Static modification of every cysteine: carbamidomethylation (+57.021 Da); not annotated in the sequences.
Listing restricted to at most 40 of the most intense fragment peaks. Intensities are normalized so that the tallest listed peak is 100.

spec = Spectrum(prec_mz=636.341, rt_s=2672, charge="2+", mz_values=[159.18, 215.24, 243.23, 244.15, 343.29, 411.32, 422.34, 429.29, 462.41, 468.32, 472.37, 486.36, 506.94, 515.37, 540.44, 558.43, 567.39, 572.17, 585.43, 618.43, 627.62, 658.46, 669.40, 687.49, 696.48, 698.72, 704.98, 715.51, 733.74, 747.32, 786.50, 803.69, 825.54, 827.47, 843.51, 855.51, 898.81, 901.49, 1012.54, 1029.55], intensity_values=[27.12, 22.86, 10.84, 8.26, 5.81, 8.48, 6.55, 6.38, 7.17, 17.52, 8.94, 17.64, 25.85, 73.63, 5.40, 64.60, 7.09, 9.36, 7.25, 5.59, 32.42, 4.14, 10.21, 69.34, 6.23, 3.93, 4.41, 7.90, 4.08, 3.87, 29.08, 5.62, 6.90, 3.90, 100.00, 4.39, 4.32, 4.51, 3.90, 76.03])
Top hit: EIWGVEPSRAK, confident
Intensity explained: 85%; Bonds covered: 6 of 10; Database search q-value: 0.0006; Source protein: Alpha-1,4 glucan phosphorylase (PYGM, A0A6J0UG01); Observed mass: 1270.667 Da
Fragment annotation:
| m/z | ion |
|---|---|
| 558.43 | y5 |
| 687.49 | y6 |
| 786.50 | y7 |
| 843.51 | y8 |
| 422.34 | y8^2 |
| 1029.55 | y9 |
| 515.37 | y9^2 |
| 572.17 | y10^2 |
| 243.23 | b2 |
| 429.29 | b3 |
| 486.36 | b4 |
| 585.43 | b5 |
| 540.44 | y5-18 |
| 669.40 | y6-18 |
| 825.54 | y8-18 |
| 1012.54 | y9-17 |
| 411.32 | b3-18 |
| 468.32 | b4-18 |
| 567.39 | b5-18 |
| 696.48 | b6-18 |
| 215.24 | a2 |
| 627.62 | precursor-18^2 |
| 159.18 | immonium W |

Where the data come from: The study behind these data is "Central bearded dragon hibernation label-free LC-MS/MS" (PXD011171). The biological material was derived from Pogona vitticeps. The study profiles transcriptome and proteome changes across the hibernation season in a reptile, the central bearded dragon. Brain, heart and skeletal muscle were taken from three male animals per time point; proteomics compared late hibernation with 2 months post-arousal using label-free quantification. Peptides were produced with trypsin as the protease. Instrument = Orbitrap Fusion Lumos. Low-resolution MS/MS; allow 0.5 m/z on fragment masses.